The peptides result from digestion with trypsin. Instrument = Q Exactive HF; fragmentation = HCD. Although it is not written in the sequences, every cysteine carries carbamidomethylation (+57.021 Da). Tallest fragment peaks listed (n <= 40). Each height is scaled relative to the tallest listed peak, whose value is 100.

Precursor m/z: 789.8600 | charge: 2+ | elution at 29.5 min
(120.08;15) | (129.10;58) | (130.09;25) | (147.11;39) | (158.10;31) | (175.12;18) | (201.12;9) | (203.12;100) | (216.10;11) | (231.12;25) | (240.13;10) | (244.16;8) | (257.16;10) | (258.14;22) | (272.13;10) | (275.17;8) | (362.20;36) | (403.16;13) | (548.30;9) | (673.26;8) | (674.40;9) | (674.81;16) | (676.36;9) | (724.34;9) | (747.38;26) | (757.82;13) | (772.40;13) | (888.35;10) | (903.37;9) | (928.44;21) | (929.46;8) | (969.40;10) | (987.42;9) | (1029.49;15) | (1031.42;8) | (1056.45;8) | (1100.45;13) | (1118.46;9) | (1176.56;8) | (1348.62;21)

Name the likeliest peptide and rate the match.
MVGDFTHDQSVSQK
Match probability: 0.99

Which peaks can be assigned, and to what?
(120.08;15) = imm. F | (129.10;58) = y1-H2O | (130.09;25) = y1-NH3 | (147.11;39) = y1 | (158.10;31) = unknown | (175.12;18) = unknown | (201.12;9) = unknown | (203.12;100) = a2 | (216.10;11) = internal QS | (231.12;25) = b2 | (240.13;10) = unknown | (244.16;8) = unknown | (257.16;10) = y2-H2O | (258.14;22) = y2-NH3 | (272.13;10) = internal VGD | (275.17;8) = y2 | (362.20;36) = y3 | (403.16;13) = b4 | (548.30;9) = y5 | (673.26;8) = unknown | (674.40;9) = unknown | (674.81;16) = y12++ | (676.36;9) = y6 | (724.34;9) = y13++ | (747.38;26) = unknown | (757.82;13) = unknown | (772.40;13) = unknown | (888.35;10) = unknown | (903.37;9) = b8 | (928.44;21) = y8 | (929.46;8) = unknown | (969.40;10) = unknown | (987.42;9) = unknown | (1029.49;15) = y9 | (1031.42;8) = b9 | (1056.45;8) = unknown | (1100.45;13) = b10-H2O | (1118.46;9) = b10 | (1176.56;8) = y10 | (1348.62;21) = y12

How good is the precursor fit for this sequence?
The expected m/z is 789.8645, making the error -5.7 ppm.

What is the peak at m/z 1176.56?
The ion at m/z 1176.56 is y10, corresponding to the last 10 residues (FTHDQSVSQK), charge 1+.

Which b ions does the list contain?
b2, b4, b8, b9 and b10.